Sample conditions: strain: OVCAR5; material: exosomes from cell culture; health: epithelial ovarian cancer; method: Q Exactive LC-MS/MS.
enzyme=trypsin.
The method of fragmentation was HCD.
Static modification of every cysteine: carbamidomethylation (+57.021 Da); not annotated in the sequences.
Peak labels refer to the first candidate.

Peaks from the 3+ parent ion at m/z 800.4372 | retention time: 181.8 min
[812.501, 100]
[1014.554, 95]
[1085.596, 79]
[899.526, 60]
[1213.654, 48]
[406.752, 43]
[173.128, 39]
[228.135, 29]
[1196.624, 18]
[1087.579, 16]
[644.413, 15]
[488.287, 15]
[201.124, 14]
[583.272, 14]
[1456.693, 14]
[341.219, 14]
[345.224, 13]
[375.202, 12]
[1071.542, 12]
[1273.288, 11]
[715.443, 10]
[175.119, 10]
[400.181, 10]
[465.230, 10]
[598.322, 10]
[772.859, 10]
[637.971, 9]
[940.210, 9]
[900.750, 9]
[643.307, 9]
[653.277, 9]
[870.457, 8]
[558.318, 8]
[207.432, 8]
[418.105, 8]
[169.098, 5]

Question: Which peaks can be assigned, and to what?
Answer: y1+ +R = 175.119 | y3+ +GL = 345.224 | y6+ +SLV = 644.413 | y7+ +A = 715.443 | y8+ +P = 812.501 | y8++ = 406.752 | y9+ +S = 899.526 | y10+ +N[Deamidated] = 1014.554 | y11+ +A = 1085.596 | y12+ +Q = 1213.654 | b2+ +SI = 201.124 | b10+ = 1087.579 | y12-NH3+ = 1196.624 | y12-H2O++ = 598.322 | b6-NH3+ = 583.272 | a2+ = 173.128 | internal PA = 169.098 | internal VQ = 228.135 | internal VQL = 341.219 | internal FVQ = 375.202 | internal IDNG = 400.181 | internal IFVQ = 488.287

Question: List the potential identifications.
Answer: SIDNGIFVQLVQAN[Deamidated]SPASLVGLR
Chance of being right: 0.99
Lower-ranked matches: none

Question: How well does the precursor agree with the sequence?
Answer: The expected m/z is 800.4358, making the error +1.7 ppm.

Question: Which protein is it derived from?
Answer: Syntenin-1 (SDCBP, O00560), residues 131 to 153.

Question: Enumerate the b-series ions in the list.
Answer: b2 and b10.

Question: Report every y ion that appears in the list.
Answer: y1, y3, y6, y7, y8, y9, y10, y11 and y12.